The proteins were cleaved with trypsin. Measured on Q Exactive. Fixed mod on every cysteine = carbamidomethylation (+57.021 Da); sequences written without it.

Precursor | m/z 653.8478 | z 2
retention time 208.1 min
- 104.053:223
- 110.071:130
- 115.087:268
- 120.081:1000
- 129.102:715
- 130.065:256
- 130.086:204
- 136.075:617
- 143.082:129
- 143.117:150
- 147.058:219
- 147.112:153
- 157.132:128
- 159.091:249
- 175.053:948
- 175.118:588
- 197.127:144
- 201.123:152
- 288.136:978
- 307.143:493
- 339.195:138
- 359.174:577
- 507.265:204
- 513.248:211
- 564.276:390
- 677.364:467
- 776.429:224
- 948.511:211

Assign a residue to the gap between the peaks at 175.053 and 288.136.
The gap comes to 113.083. The residue that fits is leucine or isoleucine (L/I), residue mass 113.084.

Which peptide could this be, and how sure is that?
[Carbamyl]-MLAATVLGSLCK
Assignment confidence: good, 90%

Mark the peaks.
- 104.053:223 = immonium M
- 110.071:130 = ?
- 115.087:268 = internal AA-CO
- 120.081:1000 = ?
- 129.102:715 = y1-H2O
- 130.065:256 = ?
- 130.086:204 = y1-NH3
- 136.075:617 = ?
- 143.082:129 = internal AA
- 143.117:150 = ?
- 147.058:219 = a1
- 147.112:153 = y1
- 157.132:128 = ?
- 159.091:249 = ?
- 175.053:948 = b1
- 175.118:588 = ?
- 197.127:144 = ?
- 201.123:152 = internal TV
- 288.136:978 = b2
- 307.143:493 = y2
- 339.195:138 = ?
- 359.174:577 = b3
- 507.265:204 = y4
- 513.248:211 = b5-H2O
- 564.276:390 = y5
- 677.364:467 = y6
- 776.429:224 = y7
- 948.511:211 = y9

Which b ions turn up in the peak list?
b1, b2 and b3.

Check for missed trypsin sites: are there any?
There are none.

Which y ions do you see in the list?
y1, y2, y4, y5, y6, y7 and y9.

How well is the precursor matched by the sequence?
Referenced to the computed m/z of 653.8465, the error is +2.0 ppm.